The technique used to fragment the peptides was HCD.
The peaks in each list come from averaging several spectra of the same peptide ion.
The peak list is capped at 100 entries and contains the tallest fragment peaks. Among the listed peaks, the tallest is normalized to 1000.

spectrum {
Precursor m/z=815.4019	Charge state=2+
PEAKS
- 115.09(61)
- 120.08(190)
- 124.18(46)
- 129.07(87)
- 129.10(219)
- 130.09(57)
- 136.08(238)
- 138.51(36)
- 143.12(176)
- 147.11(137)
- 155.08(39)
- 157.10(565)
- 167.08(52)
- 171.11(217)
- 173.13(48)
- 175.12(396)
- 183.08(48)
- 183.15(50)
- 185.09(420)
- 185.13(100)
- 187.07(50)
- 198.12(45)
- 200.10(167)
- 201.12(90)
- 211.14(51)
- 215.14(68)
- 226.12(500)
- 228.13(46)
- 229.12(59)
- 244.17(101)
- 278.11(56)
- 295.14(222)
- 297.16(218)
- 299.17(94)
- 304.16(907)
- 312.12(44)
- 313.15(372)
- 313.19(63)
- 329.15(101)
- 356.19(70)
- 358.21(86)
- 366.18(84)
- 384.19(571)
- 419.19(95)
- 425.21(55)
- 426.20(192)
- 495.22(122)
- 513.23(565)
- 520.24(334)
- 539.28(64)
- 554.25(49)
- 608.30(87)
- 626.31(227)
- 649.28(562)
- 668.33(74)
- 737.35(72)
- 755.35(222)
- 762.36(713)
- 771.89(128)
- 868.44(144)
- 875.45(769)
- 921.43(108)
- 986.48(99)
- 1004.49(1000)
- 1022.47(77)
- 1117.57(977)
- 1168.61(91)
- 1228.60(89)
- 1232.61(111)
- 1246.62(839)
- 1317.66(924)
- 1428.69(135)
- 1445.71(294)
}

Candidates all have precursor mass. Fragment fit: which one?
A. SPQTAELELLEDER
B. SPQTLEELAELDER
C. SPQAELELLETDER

Chosen: C (SPQAELELLETDER). Counting the matched b and y ions gives 8 for A, 8 for B and 20 for C.

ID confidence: confident
Annotation: 175.12 -> y1, 304.16 -> y2, 419.19 -> y3, 520.24 -> y4, 649.28 -> y5, 762.36 -> y6, 875.45 -> y7, 1004.49 -> y8, 1117.57 -> y9, 1246.62 -> y10, 1317.66 -> y11, 1445.71 -> y12, 771.89 -> y13++, 185.09 -> b2, 313.15 -> b3, 384.19 -> b4, 513.23 -> b5, 626.31 -> b6, 755.35 -> b7, 868.44 -> b8, 986.48 -> y8-H2O, 1228.60 -> y10-H2O, 1428.69 -> y12-NH3, 167.08 -> b2-H2O, 295.14 -> b3-H2O, 366.18 -> b4-H2O, 495.22 -> b5-H2O, 608.30 -> b6-H2O, 737.35 -> b7-H2O, 157.10 -> a2, 356.19 -> a4, 198.12 -> int PQ-CO, 200.10 -> int QA, 226.12 -> int PQ, 297.16 -> int PQA, 329.15 -> int QAE, 426.20 -> int PQAE, 539.28 -> int PQAEL, 668.33 -> int PQAELE